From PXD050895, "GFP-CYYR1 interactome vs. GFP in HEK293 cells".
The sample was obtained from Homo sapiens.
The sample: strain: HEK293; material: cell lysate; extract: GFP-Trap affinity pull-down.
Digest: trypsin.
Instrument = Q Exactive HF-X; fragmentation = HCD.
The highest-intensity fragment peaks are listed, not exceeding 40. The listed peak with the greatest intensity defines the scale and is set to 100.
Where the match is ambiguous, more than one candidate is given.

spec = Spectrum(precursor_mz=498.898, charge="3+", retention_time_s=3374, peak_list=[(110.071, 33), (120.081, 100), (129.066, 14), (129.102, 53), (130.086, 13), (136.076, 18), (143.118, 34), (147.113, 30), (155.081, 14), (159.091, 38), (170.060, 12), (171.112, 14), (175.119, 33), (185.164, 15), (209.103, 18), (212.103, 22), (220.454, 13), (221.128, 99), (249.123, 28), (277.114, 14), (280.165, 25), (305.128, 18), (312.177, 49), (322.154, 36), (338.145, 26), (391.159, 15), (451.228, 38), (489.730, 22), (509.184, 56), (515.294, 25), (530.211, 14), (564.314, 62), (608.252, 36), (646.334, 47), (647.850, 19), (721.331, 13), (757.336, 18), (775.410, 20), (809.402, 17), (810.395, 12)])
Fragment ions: 175.119 is y1 +R | 312.177 is y2 +H | 530.211 is y4 +CD | 322.154 is y5²⁺ +L | 757.336 is y6 +N | 249.123 is b2 +TF | 721.331 is b6-NH3 | 221.128 is a2 | 391.159 is FEN internal | 110.071 is Imm-H | 120.081 is Imm-F
Peptide candidates:
1) TFFENVNLCDHR - 99%
Formula: C65H95N19O20S
Theoretical neutral mass: 1493.6721 Da
Protein: Ubiquitin carboxyl-terminal hydrolase 24 (USP24, Q9UPU5)
Order taken from the database: T1-F2, F3-V6, C9-D10